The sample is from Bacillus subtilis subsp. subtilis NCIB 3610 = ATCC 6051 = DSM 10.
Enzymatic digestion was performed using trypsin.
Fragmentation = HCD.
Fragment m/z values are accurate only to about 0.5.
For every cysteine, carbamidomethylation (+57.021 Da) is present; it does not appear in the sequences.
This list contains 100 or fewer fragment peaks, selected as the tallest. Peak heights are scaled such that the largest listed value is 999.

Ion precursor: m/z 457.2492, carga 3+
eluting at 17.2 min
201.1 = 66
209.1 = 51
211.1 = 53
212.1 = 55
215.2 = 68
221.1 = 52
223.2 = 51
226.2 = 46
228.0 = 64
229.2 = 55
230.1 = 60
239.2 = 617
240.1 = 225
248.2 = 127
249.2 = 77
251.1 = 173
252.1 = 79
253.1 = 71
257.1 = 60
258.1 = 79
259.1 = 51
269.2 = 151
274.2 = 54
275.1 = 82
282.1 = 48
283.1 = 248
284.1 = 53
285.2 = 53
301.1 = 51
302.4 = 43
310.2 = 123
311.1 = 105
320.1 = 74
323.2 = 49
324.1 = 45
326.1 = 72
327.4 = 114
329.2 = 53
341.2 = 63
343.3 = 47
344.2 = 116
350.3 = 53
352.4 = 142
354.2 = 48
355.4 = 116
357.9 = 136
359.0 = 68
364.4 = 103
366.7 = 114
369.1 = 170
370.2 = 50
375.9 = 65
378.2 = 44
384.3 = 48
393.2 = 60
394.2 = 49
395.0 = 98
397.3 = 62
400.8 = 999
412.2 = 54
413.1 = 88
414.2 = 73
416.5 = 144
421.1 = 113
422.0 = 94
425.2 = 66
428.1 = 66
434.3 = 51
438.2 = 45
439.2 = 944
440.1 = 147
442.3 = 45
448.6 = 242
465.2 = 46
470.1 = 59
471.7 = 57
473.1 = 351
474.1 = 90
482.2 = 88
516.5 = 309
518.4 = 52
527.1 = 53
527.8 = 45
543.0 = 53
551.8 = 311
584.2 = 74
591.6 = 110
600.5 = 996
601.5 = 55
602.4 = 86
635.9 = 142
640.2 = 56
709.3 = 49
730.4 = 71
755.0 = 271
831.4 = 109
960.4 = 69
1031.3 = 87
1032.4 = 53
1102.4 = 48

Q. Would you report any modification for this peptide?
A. No, nothing to report.

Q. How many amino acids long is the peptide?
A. Length: 13 residues.

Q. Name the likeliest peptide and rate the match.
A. VAPAAETKEPQTK 0.99

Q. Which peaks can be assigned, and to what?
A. 248.2 y2; 400.8 y11 3+; 416.5 y7 2+; 473.1 y4; 474.1 y4 isotope; 516.5 y9 2+; 551.8 y10 2+; 600.5 y11 2+; 602.4 y5; 635.9 y12 2+; 640.2 b7; 730.4 y6; 831.4 y7; 960.4 y8; 1102.4 y10

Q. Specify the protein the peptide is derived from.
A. Stage VI sporulation protein D (spoVID, P37963), residues 488 to 500.